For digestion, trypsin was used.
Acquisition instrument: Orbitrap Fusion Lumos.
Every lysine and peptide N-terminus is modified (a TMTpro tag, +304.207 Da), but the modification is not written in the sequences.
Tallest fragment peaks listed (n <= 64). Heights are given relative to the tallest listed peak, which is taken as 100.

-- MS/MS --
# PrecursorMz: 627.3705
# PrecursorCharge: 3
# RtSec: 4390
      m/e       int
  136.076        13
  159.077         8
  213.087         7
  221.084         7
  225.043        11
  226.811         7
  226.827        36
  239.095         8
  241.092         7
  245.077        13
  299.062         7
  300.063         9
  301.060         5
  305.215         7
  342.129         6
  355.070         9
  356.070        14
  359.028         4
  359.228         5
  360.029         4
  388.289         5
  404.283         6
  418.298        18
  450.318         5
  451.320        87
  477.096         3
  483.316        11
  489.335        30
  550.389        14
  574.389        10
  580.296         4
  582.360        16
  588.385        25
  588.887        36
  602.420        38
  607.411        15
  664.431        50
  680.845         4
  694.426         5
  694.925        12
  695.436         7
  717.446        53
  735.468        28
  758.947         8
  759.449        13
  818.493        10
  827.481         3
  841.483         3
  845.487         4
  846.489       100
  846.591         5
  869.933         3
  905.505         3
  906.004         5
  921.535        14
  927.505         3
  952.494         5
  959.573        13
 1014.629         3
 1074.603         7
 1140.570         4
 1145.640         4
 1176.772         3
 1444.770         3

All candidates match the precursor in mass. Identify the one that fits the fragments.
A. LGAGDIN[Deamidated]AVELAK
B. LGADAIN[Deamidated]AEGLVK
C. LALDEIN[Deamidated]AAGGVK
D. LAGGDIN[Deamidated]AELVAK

Chosen: C (LALDEIN[Deamidated]AAGGVK). Matches among the b and y ions: 2 for A, 3 for B, 14 for C and 3 for D.

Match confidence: secure, 99%
Interpreted peaks: internal DE = 245.077 | cleaved tag = 305.215 | b1 = 418.298 | y1 = 451.320 | b2 = 489.335 | y2 = 550.389 | b3 = 602.420 | y3 = 607.411 | y4 = 664.431 | b4 = 717.446 | y5 = 735.468 | a5 = 818.493 | b5 = 846.489 | y7 = 921.535 | b6 = 959.573 | b7 = 1074.603 | b8 = 1145.640